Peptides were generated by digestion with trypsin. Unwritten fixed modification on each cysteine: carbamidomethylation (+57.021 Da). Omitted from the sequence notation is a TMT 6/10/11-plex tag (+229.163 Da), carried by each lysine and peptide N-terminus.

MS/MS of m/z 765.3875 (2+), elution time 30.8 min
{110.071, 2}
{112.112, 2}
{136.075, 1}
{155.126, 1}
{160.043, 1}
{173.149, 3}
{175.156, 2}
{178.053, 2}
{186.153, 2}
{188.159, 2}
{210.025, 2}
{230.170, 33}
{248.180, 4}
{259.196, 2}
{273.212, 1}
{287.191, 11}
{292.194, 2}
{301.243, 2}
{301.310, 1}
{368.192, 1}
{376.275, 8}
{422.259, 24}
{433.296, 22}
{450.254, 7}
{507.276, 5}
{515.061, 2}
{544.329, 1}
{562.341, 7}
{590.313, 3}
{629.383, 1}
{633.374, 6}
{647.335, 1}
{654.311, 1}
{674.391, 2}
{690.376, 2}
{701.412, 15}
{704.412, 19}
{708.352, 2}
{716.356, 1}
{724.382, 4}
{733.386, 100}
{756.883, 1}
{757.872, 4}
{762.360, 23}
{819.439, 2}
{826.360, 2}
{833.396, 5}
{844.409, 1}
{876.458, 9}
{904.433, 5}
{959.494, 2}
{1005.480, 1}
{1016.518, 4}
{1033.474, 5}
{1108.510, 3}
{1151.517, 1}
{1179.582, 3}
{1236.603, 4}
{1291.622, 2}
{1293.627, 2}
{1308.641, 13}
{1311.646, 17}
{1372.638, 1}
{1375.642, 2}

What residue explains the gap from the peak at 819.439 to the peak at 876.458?
The spacing comes out at 57.019. That corresponds to glycine (G), residue mass 57.021.

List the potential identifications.
GYGM(ox)GDAAEGK (99%)

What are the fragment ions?
136.075 is Y immonium, 230.170 is tag ion, 259.196 is a1, 287.191 is b1, 376.275 is y1, 422.259 is a2, 433.296 is y2, 450.254 is b2, 507.276 is b3, 544.329 is y3-H2O, 562.341 is y3, 590.313 is b4-CH4SO, 633.374 is y4, 647.335 is b5-CH4SO, 654.311 is b4, 704.412 is y5, 733.386 is parent-CH4SO²⁺, 762.360 is b6-CH4SO, 819.439 is y6, 826.360 is b6, 833.396 is b7-CH4SO, 876.458 is y7, 904.433 is b8-CH4SO, 959.494 is y8-CH4SO, 1005.480 is y8-H2O, 1016.518 is y9-CH4SO, 1033.474 is b9-CH4SO, 1179.582 is y10-CH4SO

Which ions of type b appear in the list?
b1, b2, b3, b4 and b6.

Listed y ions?
y1, y2, y3, y4, y5, y6 and y7.